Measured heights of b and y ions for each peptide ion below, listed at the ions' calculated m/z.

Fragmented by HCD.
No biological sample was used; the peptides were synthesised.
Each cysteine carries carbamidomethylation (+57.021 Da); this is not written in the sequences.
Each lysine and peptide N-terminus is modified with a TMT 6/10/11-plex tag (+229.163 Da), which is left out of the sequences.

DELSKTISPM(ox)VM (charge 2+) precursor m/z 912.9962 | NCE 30
249.127 (40) (y2)
345.197 (200) (b1)
396.162 (30) (y3)
474.240 (110) (b2)
493.215 (400) (y4)
566.834 (240) (b6 2+)
580.247 (120) (y5)
587.324 (90) (b3)
623.376 (490) (b7 2+)
666.892 (999) (b8 2+)
674.356 (50) (b4)
715.419 (110) (b9 2+)
788.936 (589) (b10 2+)
838.471 (549) (b11 2+)
1031.614 (70) (b5)
1132.661 (110) (b6)
1151.637 (30) (y8)
1238.669 (30) (y9)
1245.745 (180) (b7)
1332.777 (290) (b8)

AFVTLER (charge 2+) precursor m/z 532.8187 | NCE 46
175.119 (999) (y1)
301.207 (490) (b1)
304.162 (100) (y2)
417.246 (70) (y3)
448.276 (819) (b2)
518.293 (80) (y4)
547.344 (559) (b3)
617.362 (60) (y5)
648.392 (380) (b4)
761.476 (20) (b5)
764.430 (80) (y6)

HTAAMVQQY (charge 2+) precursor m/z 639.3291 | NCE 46
182.081 (150) (y1)
305.679 (150) (b4 2+)
367.229 (260) (b1)
468.277 (240) (b2)
539.314 (549) (b3)
610.351 (999) (b4)
741.392 (300) (b5)
840.460 (30) (b6)

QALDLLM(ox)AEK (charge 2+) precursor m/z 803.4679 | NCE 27
358.229 (666) (b1)
376.276 (611) (y1)
429.266 (389) (b2)
505.318 (222) (y2)
542.350 (333) (b3)
576.355 (333) (y3)
657.377 (999) (b4)
723.391 (166) (y4)
770.461 (389) (b5)
836.475 (166) (y5)
883.545 (333) (b6)
949.559 (389) (y6)
1030.580 (55) (b7)
1064.586 (111) (y7)
1177.670 (55) (y8)
1230.660 (111) (b9)
1248.707 (111) (y9)

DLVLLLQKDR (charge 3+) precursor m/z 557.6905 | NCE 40
175.119 (719) (y1)
290.146 (50) (y2)
324.206 (30) (y3 2+)
345.197 (410) (b1)
388.235 (30) (y4 2+)
444.777 (60) (y5 2+)
458.281 (430) (b2)
501.319 (60) (y6 2+)
557.350 (999) (b3)
557.861 (130) (y7 2+)
607.395 (80) (y8 2+)
647.404 (50) (y3)
663.937 (220) (y9 2+)
670.434 (759) (b4)
691.463 (40) (b8 2+)
748.976 (360) (b9 2+)
775.462 (100) (y4)
783.518 (360) (b5)
888.546 (160) (y5)
896.602 (100) (b6)
1001.630 (150) (y6)
1024.660 (40) (b7)
1114.715 (160) (y7)
1213.783 (40) (y8)